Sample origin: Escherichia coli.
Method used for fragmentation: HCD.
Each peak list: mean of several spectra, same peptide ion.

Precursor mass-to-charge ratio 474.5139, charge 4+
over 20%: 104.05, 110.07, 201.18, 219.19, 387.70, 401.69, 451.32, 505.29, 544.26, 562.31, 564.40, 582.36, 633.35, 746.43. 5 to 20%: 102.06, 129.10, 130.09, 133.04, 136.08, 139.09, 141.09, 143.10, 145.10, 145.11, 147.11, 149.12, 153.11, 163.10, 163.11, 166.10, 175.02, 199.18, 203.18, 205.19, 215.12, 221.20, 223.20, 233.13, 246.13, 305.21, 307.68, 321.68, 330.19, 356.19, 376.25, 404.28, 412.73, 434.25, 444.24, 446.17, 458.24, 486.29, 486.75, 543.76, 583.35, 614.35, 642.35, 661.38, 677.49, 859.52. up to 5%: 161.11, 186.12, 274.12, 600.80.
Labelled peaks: 451.32 [y1 +K(itraq8)], 582.36 [y2 +M], 434.25 [b1 +(itraq8)-E], 505.29 [b2 +A], 642.35 [b3 +H], 321.68 [b3 2+], 401.69 [b4 2+ +C(cam)], 458.24 [b5 2+ +L], 486.75 [b6 2+ +G], 544.26 [b7 2+ +D], 600.80 [b8 2+ +L], 614.35 [a3], 246.13 [C(cam)L-CO internal], 274.12 [C(cam)L internal], 446.17 [C(cam)LGD internal], 102.06 [E immonium], 104.05 [M immonium], 110.07 [H immonium], 133.04 [C(cam) immonium], 305.21 [whole tag], 583.35 [y2 iso1]
Rank 1: (itraq8)-EAHC(cam)LGDLLMK(itraq8)
ID confidence: 99%
Runners-up: none
Molecular formula: C68[13C]14H139N21[15N]2O23S2
Theoretical neutral mass: 1894.0266 Da
Matched intensity: 46%
From protein: Formyltetrahydrofolate deformylase (purU, P37051)
Taxon: Escherichia coli
Residues whose order the peaks leave open: none